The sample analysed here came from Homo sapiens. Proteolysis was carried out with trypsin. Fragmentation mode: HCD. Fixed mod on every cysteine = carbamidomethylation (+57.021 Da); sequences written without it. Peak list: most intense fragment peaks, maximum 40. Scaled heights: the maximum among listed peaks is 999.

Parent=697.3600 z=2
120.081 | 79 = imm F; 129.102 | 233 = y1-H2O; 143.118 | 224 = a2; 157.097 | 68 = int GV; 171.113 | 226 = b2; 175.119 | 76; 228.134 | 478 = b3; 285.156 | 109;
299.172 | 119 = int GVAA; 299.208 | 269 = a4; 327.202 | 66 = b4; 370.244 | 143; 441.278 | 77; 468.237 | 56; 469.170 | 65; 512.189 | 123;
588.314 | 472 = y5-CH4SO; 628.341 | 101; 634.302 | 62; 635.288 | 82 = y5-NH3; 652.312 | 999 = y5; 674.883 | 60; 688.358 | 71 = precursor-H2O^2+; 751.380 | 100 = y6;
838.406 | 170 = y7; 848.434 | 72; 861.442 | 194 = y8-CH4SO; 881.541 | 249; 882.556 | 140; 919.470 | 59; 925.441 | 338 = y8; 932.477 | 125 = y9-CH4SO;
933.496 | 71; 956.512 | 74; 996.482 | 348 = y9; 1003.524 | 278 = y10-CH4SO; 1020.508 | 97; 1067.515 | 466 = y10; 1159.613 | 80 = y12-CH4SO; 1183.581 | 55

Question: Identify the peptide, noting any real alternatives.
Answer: GIGVAASSVPM[Oxidation]NFK (99%)